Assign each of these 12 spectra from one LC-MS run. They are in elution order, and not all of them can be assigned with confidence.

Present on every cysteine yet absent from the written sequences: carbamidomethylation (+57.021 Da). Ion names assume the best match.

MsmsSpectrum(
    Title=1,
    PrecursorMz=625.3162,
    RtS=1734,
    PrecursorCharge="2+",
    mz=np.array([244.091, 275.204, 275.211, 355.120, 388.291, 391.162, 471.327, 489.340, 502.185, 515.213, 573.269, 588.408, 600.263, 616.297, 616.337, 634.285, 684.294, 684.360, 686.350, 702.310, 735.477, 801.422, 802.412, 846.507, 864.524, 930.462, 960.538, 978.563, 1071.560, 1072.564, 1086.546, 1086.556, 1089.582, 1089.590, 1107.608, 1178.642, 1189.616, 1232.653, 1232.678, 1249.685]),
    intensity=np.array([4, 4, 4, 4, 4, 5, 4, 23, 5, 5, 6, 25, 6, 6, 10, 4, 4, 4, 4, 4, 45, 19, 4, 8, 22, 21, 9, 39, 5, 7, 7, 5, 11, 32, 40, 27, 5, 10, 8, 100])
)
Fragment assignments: 930.46 (y8), 801.42 (y7), 616.30 (precursor-H2O^2), 1086.56 (y10)
Top candidate: YGVEGNQ(deam)NLVR
P(correct): 25%
Alternative assignments: YGVEGNQN(deam)LVR, 20%; YGVEGN(deam)QNLVR, 20%
These differ only in where the modification sits.
Neutral mass: 1248.618 Da

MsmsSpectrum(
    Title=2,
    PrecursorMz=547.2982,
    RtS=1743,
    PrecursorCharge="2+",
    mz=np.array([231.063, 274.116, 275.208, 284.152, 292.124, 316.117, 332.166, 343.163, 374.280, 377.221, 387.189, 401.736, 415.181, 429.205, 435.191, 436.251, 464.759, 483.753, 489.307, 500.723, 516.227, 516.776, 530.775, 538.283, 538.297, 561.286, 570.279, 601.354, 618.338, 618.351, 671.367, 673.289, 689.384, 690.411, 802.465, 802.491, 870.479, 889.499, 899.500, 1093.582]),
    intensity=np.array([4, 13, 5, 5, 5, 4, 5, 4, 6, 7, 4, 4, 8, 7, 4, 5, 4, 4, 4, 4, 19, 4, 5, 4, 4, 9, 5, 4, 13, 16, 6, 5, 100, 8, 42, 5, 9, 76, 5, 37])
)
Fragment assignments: 689.38 (y6), 889.50 (y8), 802.47 (y7), 1093.58 (precursor), 618.35 (y5), 274.12 (b3-H2O), 415.18 (internal AEDV), 374.28 (y3), 671.37 (y6-H2O), 436.25 (y8-H2O^2), 275.21 (y2), 292.12 (b3), 538.30 (precursor-H2O^2), 401.74 (y7^2), 489.31 (y4), 316.12 (internal AED)
Top candidate: GFSLAEDVKK
P(correct): 99%
Alternative assignments: none
Mods: none; Formula: C49H80N12O16; Backbone bonds with an ion: 7 of 9; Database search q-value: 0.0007; Protein's organism: Chryseobacterium nematophagum; Neutral mass: 1092.582 Da; Residues whose order the peaks leave open: G1-F2

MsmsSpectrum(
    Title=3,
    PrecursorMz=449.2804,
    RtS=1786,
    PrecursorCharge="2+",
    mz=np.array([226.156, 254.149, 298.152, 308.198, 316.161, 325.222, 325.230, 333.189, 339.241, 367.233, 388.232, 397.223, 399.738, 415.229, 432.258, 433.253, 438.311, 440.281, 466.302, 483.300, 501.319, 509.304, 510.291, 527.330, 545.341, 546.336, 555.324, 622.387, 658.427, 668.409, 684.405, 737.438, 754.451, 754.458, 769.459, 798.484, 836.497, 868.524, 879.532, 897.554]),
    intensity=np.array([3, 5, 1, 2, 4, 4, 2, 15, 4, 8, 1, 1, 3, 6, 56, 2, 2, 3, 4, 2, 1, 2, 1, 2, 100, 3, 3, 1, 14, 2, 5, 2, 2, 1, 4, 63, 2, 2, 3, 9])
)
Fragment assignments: 545.34 (y5), 798.48 (y8), 432.26 (y4), 333.19 (y3), 658.43 (y6), 897.55 (precursor), 367.23 (internal GT(-h2o)II), 415.23 (y4-NH3), 254.15 (internal GT(-h2o)I), 466.30 (b5), 316.16 (y3-NH3), 440.28 (precursor-H2O^2), 438.31 (a5), 527.33 (y5-H2O), 622.39 (b7)
Top candidate: VGT(-h2o)IIVGTR
P(correct): 85%
Alternative assignments: none
Mods: dehydration on T3; Formula: C40H72N12O11; Backbone bonds with an ion: 6 of 8; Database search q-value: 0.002; Protein's organism: Chryseobacterium nematophagum; Neutral mass: 896.546 Da; Residues whose order the peaks leave open: G2-T3, T8-R9

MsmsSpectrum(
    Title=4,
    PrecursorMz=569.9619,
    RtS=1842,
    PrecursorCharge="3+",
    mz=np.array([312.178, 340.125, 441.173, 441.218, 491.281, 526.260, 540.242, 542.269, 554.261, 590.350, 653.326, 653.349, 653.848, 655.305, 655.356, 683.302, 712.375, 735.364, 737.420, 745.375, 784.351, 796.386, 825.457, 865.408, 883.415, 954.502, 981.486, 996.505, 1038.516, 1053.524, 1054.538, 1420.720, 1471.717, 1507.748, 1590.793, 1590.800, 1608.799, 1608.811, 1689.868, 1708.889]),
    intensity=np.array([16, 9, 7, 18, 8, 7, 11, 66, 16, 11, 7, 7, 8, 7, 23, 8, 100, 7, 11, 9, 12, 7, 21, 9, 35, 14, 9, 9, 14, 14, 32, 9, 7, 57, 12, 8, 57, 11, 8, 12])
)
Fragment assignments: 712.38 (y6), 542.27 (y4), 1507.75 (y13), 1608.80 (y14), 883.42 (b8), 655.36 (y5), 825.46 (y7), 441.22 (y3), 312.18 (y2), 954.50 (y8), 1053.52 (b10), 1038.52 (y9-NH3), 1590.79 (y14-H2O), 540.24 (b5), 745.38 (y13-H2O^2), 1420.72 (y12), 996.51 (b9), 340.13 (internal SDH), 865.41 (b8-H2O), 653.85 (y11^2 13C), 653.33 (b6), 796.39 (y14-NH3^2), 441.17 (internal TSDH), 653.35 (y11^2)
Top candidate: VTSDHLTQ(deam)LGLTEHR
P(correct): 99%
Alternative assignments: none
Mods: deamidation on Q8; Formula: C72H118N22O26; Backbone bonds with an ion: 13 of 14; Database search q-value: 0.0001; Neutral mass: 1706.864 Da; Residues whose order the peaks leave open: H14-R15

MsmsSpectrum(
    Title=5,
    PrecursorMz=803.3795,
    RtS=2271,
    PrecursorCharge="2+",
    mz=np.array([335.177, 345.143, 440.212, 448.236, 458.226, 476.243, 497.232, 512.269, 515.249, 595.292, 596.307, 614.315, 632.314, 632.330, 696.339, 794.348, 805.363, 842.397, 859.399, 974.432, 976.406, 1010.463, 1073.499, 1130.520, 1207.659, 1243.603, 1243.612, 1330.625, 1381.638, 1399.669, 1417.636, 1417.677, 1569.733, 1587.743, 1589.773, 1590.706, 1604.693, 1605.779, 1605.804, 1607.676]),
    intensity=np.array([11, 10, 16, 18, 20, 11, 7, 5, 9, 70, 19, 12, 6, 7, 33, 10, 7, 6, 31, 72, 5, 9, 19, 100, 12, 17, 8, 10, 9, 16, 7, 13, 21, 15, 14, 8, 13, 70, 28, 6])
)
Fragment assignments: 1130.52 (y10), 974.43 (y8), 595.29 (y5), 696.34 (y6), 859.40 (y7), 458.23 (b5-H2O), 1073.50 (y9), 1243.60 (y11), 1399.67 (y13-H2O), 1417.68 (y13), 614.32 (b7-H2O), 335.18 (y3), 476.24 (b5), 1330.63 (y12), 345.14 (b4-H2O), 515.25 (b6-H2O), 632.33 (b7)
Top candidate: TSSSLGVN(deam)YTPYMGK
P(correct): 99%
Alternative assignments: none
Mods: deamidation on N8; Formula: C70H108N16O25S; Backbone bonds with an ion: 10 of 14; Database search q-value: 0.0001; Protein's organism: Chryseobacterium nematophagum; Neutral mass: 1604.744 Da; Residues whose order the peaks leave open: T1-S2, P11-Y12, M13-K15

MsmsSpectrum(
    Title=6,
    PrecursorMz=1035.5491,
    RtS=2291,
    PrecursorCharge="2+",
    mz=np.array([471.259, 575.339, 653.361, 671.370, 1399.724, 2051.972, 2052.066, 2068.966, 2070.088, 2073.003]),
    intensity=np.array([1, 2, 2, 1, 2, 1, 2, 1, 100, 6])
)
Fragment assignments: 2070.09 (precursor), 1399.72 (y13), 653.36 (b7-H2O), 575.34 (y5), 671.37 (b7), 471.26 (b5)
Top candidate: TGQLASIPIGDN(deam)GRNSIEVK
P(correct): 25%
Alternative assignments: TGQLASIPIGDNGRN(deam)SIEVK, 15%
These differ only in where the modification sits.
Neutral mass: 2069.084 Da

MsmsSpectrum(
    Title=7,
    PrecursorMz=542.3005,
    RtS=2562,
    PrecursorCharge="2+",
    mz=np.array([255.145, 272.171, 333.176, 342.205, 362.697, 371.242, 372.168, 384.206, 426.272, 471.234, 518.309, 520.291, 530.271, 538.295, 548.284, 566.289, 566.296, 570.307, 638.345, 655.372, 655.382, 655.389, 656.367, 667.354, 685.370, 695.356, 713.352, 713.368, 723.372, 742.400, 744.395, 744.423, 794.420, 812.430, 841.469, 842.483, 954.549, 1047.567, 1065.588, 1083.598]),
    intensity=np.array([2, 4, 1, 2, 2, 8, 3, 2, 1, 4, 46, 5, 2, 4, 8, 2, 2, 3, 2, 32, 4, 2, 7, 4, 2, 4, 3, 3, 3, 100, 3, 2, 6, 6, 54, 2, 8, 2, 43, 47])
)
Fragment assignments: 742.40 (y6), 841.47 (y7), 1083.60 (precursor), 518.31 (y4), 655.37 (y5), 548.28 (b5-H2O), 954.55 (y8), 371.24 (y3), 812.43 (b7), 794.42 (b7-H2O), 695.36 (b6-H2O), 272.17 (y2), 471.23 (internal VSHF), 713.37 (b6), 372.17 (internal SHF), 342.21 (b3), 255.15 (y2-NH3), 566.30 (b5), 685.37 (a6), 362.70 (y6-H2O^2), 384.21 (internal HFV), 638.35 (y5-NH3)
Top candidate: ELVSHFVPR
P(correct): 99%
Alternative assignments: none
Mods: none; Formula: C50H78N14O13; Backbone bonds with an ion: 7 of 8; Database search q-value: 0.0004; Protein's organism: Chryseobacterium nematophagum; Neutral mass: 1082.586 Da; Residues whose order the peaks leave open: P8-R9

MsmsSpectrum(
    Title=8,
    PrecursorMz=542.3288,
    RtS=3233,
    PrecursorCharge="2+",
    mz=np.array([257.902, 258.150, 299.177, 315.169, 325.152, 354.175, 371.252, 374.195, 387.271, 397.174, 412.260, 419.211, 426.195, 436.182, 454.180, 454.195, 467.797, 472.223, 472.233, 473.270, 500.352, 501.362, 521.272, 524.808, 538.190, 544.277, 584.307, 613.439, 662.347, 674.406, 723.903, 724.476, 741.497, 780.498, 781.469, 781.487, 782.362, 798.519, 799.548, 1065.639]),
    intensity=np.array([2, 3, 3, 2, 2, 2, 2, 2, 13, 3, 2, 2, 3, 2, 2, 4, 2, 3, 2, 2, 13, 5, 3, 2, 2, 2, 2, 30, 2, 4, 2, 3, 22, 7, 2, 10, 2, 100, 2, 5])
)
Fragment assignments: 798.52 (y7), 613.44 (y5), 741.50 (y6), 500.35 (y4), 387.27 (y3), 781.49 (y7-NH3), 454.20 (b5-NH3), 724.48 (y6-NH3), 371.25 (y6^2), 325.15 (b4-H2O), 584.31 (b6)
Top candidate: N(deam)GIGQLLLVR
P(correct): 95%
Alternative assignments: none
Mods: deamidation on N1; Formula: C48H86N14O14; Backbone bonds with an ion: 5 of 9; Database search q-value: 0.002; Protein's organism: Chryseobacterium nematophagum; Neutral mass: 1082.643 Da; Residues whose order the peaks leave open: N1-I3, L8-R10

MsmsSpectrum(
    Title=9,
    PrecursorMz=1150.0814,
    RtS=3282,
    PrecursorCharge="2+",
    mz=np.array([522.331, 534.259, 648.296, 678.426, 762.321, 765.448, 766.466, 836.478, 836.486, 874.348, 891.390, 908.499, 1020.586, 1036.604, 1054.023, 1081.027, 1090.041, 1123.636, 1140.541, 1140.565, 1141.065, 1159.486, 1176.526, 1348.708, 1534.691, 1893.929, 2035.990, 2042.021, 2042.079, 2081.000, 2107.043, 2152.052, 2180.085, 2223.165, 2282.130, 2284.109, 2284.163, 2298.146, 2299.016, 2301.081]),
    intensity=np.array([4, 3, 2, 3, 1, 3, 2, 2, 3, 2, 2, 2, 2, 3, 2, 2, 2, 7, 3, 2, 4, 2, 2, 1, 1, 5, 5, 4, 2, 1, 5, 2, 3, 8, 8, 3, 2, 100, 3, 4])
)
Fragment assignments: 1123.64 (y11), 2035.99 (b20-H2O), 1141.07 (precursor-H2O^2), 2042.02 (y19), 522.33 (y4), 534.26 (b5), 678.43 (y6), 765.45 (y7), 1036.60 (y10), 836.49 (y8), 874.35 (b8-NH3), 891.39 (b8), 1176.53 (b11), 1159.49 (b11-NH3), 648.30 (b6), 1534.69 (b15)
Top candidate: SGIFENNQ(deam)ADVSSLASGVYLVK
P(correct): 55%
Alternative assignments: SGIFENN(deam)QADVSSLASGVYLVK, 25%; SGIFEN(deam)NQADVSSLASGVYLVK, 5%
These differ only in where the modification sits.
Protein's organism: Chryseobacterium nematophagum; Neutral mass: 2298.148 Da

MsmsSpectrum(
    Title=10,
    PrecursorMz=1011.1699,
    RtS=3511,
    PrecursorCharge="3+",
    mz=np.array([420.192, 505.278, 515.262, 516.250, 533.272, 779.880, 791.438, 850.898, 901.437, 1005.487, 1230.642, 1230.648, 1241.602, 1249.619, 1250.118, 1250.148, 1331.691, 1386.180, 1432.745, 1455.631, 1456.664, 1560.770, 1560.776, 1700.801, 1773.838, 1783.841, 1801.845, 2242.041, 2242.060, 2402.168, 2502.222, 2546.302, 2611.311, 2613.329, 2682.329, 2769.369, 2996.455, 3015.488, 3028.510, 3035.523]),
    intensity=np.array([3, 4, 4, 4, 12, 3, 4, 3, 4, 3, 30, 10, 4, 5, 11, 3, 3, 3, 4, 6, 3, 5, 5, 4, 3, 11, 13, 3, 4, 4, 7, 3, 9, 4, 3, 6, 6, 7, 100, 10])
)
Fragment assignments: 1230.64 (y11), 1801.85 (b15), 533.27 (b5), 1250.12 (y21^2), 1783.84 (b15-H2O), 1432.75 (y13), 515.26 (b5-H2O), 901.44 (b15^2), 516.25 (b5-NH3), 505.28 (a5), 1241.60 (y21-NH3^2), 791.44 (y7), 2402.17 (y20), 1700.80 (b14), 1005.49 (precursor-NH3^3), 1331.69 (y12), 850.90 (b14^2), 420.19 (b4)
Top candidate: FNSALPYAEKWYQ(deam)TTPDNLEAVMTLK
P(correct): 60%
Alternative assignments: none
Neutral mass: 3030.488 Da

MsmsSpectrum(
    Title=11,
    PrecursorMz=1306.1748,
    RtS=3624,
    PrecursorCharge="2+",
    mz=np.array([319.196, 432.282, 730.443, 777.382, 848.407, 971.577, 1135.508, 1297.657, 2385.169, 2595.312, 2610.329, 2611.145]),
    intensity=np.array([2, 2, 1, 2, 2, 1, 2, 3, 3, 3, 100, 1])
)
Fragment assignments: 2385.17 (y23), 1297.66 (precursor-NH3^2), 777.38 (b7), 432.28 (y4), 1135.51 (b11), 319.20 (y3), 848.41 (b8), 971.58 (y9), 730.44 (y7)
Top candidate: LIGENSYAATDSGFVN(deam)LQNALIATK
P(correct): 50%
Alternative assignments: LIGENSYAATDSGFVNLQNALIATK as its M+1 isotope, 30%
A deamidated peptide is hard to tell from a heavier isotope of the unmodified one.
Neutral mass: 2610.335 Da

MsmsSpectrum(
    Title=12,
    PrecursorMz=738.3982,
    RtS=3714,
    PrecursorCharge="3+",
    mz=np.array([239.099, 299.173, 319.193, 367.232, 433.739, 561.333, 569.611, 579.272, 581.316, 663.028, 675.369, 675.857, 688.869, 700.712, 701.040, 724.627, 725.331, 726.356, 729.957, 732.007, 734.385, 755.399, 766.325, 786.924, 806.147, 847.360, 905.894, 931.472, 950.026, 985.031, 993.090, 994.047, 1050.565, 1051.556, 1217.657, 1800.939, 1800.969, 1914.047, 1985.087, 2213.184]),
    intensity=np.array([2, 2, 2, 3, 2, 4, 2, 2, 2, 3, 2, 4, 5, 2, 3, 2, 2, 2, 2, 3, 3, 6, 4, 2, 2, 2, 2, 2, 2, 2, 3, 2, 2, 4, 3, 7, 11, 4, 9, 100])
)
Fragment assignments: 1985.09 (y17), 1800.94 (y15), 755.40 (b7), 688.87 (b12^2), 1914.05 (y16), 561.33 (y5), 701.04 (y18^3 13C), 433.74 (b8-NH3^2), 319.19 (y3), 700.71 (y18^3), 1050.57 (y18^2)
Top candidate: IDAIN(deam)NLKDLQHYLLEATK
P(correct): 45%
Alternative assignments: IDAINN(deam)LKDLQHYLLEATK, 35%
These differ only in where the modification sits.
Neutral mass: 2212.173 Da

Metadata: Species sampled: Chryseobacterium nematophagum. Conditions of this sample: material: culture supernatant (secreted proteins); genotype: wild type; time: overnight culture; extract: TCA precipitation. Proteins were proteolysed with trypsin. Analysis was carried out on timsTOF HT.